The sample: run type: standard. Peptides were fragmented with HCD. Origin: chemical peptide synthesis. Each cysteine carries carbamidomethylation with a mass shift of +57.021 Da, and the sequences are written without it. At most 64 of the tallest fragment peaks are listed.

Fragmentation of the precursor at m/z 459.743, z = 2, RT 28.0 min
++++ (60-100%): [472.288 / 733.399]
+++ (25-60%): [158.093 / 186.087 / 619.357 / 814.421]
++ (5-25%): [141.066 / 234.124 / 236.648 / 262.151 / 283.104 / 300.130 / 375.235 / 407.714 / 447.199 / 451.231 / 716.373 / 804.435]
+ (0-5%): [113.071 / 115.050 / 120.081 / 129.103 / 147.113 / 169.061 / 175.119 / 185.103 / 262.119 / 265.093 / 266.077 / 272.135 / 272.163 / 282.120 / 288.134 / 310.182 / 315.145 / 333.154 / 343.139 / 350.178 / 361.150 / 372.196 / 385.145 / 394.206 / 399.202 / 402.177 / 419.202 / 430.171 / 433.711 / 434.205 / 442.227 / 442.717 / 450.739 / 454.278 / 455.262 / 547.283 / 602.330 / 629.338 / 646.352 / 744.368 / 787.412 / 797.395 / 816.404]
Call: NANFPLSR
Posterior probability: 99%
Next best: n/a
Mods: none | Elemental formula: C40H63N13O12 | Bond coverage: 7 of 7
Peak annotations:
120.081: imm. F
158.093: a2
169.061: b2-NH3
175.119: y1
186.087: b2
234.124: internal NF-CO
236.648: y4(2+)
262.119: internal NF
262.151: y2
272.135: a3
282.120: b3-H2O
283.104: b3-NH3
300.130: b3
310.182: y5(2+)
333.154: internal ANF
375.235: y3
394.206: y7-NH3(2+)
419.202: a4
430.171: b4-NH3
447.199: b4
450.739: precursor-H2O(2+)
451.231: precursor-NH3(2+)
454.278: y4-H2O
455.262: y4-NH3
472.288: y4
602.330: y5-NH3
619.357: y5
716.373: y6-NH3
733.399: y6
744.368: b7
787.412: y7-NH3
804.435: y7